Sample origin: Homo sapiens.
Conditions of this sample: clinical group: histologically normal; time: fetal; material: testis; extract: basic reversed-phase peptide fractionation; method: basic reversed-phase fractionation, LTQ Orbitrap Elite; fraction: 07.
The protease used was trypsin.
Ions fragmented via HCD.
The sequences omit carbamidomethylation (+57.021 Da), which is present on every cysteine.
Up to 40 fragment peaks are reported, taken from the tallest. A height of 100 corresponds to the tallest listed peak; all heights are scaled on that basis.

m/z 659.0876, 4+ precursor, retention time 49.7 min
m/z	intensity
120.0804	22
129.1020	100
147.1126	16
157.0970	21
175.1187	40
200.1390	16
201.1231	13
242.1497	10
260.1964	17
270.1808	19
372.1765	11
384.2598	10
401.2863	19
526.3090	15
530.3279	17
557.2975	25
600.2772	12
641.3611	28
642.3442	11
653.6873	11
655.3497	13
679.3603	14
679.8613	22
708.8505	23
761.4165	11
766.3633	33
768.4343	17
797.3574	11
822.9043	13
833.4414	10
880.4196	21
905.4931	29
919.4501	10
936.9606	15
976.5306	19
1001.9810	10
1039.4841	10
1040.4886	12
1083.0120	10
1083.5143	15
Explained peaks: 175.1187 -> y1 +R, 526.3090 -> y4 +HIT, 655.3497 -> y5 +E, 768.4343 -> y6 +L, 905.4931 -> y7 +H, 976.5306 -> y8 +A, 557.2975 -> y9^2 +H, 708.8505 -> y12^2 +TSD, 766.3633 -> y13^2 +D, 822.9043 -> y14^2 +L, 880.4196 -> y15^2 +D, 936.9606 -> y16^2 +I, 1083.0120 -> y18^2 +YE, 157.0970 -> b1 +(carb)-I, 270.1808 -> b2 +L, 761.4165 -> b6, 129.1020 -> a1, 200.1390 -> internal-AK, 1083.5143 -> y18^2+i
Putative IDs:
1. (carb)-ILAKYEIDLDTSDHAHLEHITR | 0.99
Mods: carbamylation on the N-terminus; Matched intensity: 61%; Cleavages seen: 15 of 21; Protein match: ATP-dependent 6-phosphofructokinase, muscle type (PFKM, P08237); Order not shown by the fragments: A3-K4, Y5-E6, T11-D13, H19-T21